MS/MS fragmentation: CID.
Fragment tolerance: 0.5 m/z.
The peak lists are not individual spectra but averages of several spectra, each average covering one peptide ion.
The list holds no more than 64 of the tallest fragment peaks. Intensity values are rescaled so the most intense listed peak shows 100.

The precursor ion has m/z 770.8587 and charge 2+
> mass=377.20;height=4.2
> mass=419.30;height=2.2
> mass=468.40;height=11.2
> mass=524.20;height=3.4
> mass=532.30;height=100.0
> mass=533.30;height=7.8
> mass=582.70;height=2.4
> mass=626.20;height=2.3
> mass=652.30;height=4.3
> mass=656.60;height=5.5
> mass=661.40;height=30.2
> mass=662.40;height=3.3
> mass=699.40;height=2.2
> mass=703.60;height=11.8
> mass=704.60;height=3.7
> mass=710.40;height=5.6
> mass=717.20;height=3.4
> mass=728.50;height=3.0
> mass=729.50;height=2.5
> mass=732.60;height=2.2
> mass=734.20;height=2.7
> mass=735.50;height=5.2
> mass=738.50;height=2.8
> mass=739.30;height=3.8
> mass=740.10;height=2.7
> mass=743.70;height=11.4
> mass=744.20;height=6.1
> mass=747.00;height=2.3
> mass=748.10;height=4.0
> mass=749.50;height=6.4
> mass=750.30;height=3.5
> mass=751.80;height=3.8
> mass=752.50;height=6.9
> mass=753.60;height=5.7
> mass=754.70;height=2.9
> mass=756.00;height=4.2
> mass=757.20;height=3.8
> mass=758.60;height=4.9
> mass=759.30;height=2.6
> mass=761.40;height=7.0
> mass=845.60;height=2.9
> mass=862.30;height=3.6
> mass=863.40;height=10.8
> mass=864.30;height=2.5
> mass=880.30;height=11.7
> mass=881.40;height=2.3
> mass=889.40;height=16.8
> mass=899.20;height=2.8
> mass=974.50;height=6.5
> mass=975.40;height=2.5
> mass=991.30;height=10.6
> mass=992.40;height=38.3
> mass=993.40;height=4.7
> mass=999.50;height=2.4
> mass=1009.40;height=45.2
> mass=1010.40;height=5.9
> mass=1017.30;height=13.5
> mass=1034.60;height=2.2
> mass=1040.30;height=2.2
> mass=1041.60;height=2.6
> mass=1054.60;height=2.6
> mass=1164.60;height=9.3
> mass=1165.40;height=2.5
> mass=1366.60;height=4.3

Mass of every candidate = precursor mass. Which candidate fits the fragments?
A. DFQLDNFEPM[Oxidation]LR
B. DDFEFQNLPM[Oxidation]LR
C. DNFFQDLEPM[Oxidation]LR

Result: C, DNFFQDLEPM[Oxidation]LR. b and y ion matches: 5 for A, 6 for B and 13 for C.

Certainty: 99%
Ion assignments: y4+ at 532.30; b8+ at 1009.40; b8-NH3+ at 992.40; y5+ at 661.40; y7+ at 889.40; y8+ at 1017.30; b7+ at 880.30; b7-NH3+ at 863.40; b8-H2O+ at 991.30; y9+ at 1164.60; y4+ M+1 at 533.30; b8+ M+1 at 1010.40; b8-NH3+ M+1 at 993.40; b11+ at 1366.60; b5+ at 652.30; b3+ at 377.20; a6+ at 739.30; b7-H2O+ at 862.30; b4+ at 524.20; y5+ M+1 at 662.40; b7-NH3+ M+1 at 864.30; y9+ M+1 at 1165.40; y8-H2O+ at 999.50; b7+ M+1 at 881.40